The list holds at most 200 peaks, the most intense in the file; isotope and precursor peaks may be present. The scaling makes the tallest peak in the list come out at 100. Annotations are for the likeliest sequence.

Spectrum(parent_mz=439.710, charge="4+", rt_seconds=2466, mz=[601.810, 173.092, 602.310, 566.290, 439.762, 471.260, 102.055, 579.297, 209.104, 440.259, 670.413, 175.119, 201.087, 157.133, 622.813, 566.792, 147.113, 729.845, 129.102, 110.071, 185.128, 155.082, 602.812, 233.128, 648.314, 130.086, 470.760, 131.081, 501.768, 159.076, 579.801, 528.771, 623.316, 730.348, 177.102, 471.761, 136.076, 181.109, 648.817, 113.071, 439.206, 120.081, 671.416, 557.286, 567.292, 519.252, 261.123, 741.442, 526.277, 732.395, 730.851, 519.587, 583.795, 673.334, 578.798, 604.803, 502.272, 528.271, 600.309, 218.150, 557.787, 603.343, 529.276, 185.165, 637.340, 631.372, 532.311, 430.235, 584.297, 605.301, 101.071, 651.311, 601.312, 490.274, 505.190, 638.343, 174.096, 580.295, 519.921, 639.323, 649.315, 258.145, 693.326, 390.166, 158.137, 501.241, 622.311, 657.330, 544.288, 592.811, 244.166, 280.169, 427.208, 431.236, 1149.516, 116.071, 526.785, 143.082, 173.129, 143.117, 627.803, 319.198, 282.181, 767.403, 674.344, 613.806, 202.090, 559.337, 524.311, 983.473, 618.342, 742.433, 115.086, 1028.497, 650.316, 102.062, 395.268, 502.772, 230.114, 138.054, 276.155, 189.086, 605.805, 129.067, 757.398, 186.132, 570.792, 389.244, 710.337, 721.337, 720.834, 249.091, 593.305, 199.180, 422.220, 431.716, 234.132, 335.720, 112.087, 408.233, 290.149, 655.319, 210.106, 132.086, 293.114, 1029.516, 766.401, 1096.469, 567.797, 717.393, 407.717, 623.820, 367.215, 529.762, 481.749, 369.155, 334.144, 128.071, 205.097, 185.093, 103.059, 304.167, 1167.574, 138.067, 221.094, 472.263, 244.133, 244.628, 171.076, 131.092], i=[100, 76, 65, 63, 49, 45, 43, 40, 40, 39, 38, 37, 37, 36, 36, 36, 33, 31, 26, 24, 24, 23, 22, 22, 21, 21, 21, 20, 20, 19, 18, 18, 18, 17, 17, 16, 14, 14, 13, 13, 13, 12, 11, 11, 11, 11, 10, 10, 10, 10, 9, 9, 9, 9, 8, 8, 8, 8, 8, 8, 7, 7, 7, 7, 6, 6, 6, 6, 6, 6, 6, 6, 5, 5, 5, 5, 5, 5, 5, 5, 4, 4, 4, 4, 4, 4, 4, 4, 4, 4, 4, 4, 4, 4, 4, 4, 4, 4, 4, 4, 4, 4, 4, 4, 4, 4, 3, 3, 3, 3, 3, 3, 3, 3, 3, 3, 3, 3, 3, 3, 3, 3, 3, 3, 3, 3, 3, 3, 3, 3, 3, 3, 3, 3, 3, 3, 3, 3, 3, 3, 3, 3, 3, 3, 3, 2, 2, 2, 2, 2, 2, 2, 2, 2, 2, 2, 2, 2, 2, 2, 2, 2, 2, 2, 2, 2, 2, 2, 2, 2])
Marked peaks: 147.113 -> y1 | 218.150 -> y2 | 319.198 -> y3 | 710.337 -> y6 | 526.277 -> y9++ | 583.795 -> y10++ | 648.314 -> y11++ | 729.845 -> y12++ | 519.252 -> y13+++ | 201.087 -> b2 | 129.102 -> y1-H2O | 130.086 -> y1-NH3 | 720.834 -> y12-H2O++ | 721.337 -> y12-NH3++ | 173.092 -> a2 | 390.166 -> internal-EPY | 505.190 -> internal-PYED | 529.276 -> internal-KRDE | 102.055 -> imm(E) | 112.087 -> imm(R-NH3) | 120.081 -> imm(F) | 136.076 -> imm(Y) | 103.059 -> imm(E) 13C | 131.092 -> y1-NH3 13C | 174.096 -> a2 13C | 202.090 -> b2 13C | 519.587 -> y13+++ 13C | 519.921 -> y13+++ 13C2 | 584.297 -> y10++ 13C | 648.817 -> y11++ 13C | 649.315 -> y11++ 13C2 | 730.348 -> y12++ 13C | 730.851 -> y12++ 13C2
Putative peptide: AEPYEDGKRDEFTAK
Conf.: firm, 99%
Modified residues: none | Theoretical neutral mass: 1754.8111 Da | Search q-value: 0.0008 | Neutral mass: 1754.811 Da | Order not shown by the fragments: A1-E2, G7-R9, D10-F12

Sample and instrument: Cleaved with trypsin. Note that the data were acquired on Orbitrap Exploris 480 with HCD fragmentation.